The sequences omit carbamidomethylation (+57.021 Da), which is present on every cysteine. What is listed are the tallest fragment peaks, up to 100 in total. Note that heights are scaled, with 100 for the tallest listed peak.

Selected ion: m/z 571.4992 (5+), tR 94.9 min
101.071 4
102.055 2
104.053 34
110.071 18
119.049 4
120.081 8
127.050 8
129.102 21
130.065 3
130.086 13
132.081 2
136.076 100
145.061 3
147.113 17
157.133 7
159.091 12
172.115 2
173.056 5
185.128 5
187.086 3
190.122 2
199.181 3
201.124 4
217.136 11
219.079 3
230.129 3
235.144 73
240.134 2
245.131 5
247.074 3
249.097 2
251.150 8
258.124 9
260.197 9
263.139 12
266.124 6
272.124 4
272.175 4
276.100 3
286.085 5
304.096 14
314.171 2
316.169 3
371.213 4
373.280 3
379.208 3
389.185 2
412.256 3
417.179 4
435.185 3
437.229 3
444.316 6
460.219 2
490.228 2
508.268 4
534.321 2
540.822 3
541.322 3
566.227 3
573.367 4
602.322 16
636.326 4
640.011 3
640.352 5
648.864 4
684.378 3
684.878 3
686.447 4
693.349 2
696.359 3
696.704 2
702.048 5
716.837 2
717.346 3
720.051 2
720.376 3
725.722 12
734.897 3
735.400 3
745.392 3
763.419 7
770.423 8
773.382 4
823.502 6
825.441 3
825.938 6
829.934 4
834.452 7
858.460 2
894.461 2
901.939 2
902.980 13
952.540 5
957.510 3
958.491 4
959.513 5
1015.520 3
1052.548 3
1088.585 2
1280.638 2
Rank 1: YVGDMLAWLHQATASEKEHLEALLK
Match probability: 99%
Next best: -
Chemical formula: C129H201N33O38S; Explained intensity: 81%; Backbone bonds with an ion: 21 of 24; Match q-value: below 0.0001; Protein match: Conserved oligomeric Golgi complex subunit 6 (COG6, Q9Y2V7); Protein positions: 307-331; Organism: Homo sapiens; Neutral mass: 2852.460 Da; Residues the ladder does not order: Y1-V2, G3-D4, S15-E16
Labelled peaks:
101.071 → imm(Q)
102.055 → imm(E)
104.053 → imm(M)
110.071 → imm(H)
129.102 → y1-H2O
130.086 → y1-NH3
136.076 → imm(Y)
145.061 → int(GD-CO)
147.113 → y1
157.133 → int(LA-CO)
159.091 → imm(W)
173.056 → int(GD)
185.128 → int(LA)
219.079 → int(DM-CO)
230.129 → int(AW-CO)
235.144 → a2
245.131 → b2-H2O
247.074 → int(DM)
251.150 → int(LH)
258.124 → int(AW)
260.197 → y2
263.139 → b2
266.124 → int(HQ)
272.124 → int(VGD)
304.096 → int(GDM)
314.171 → int(LEA)
316.169 → int(MLA)
373.280 → y3
379.208 → int(LHQ)
412.256 → y7 2+
417.179 → b4-H2O
435.185 → b4
437.229 → int(WLH)
444.316 → y4
508.268 → int(AWLH)
540.822 → y9 2+
541.322 → y9 2+ isotope
566.227 → b5
573.367 → y5
602.322 → y16 3+
640.011 → y17 3+
640.352 → y11-NH3 2+
648.864 → y11 2+
684.378 → y12 2+
684.878 → y12 2+ isotope
686.447 → y6
702.048 → y18 3+
725.722 → y19 3+
734.897 → y13 2+
735.400 → y13 2+ isotope
763.419 → y20 3+
770.423 → y14 2+
823.502 → y7
825.441 → y15-H2O 2+
825.938 → y15-NH3 2+
834.452 → y15 2+
894.461 → y16-NH3 2+
902.980 → y16 2+
952.540 → y8
959.513 → y17 2+
1052.548 → y18 2+

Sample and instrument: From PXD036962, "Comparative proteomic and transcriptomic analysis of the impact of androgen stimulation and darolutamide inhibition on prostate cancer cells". The biological source of the sample is Homo sapiens. Experimental condition: strain: VCaP; material: prostate cancer cell line. Protein cleavage by trypsin. Instrument: Q Exactive Plus; fragmentation: HCD.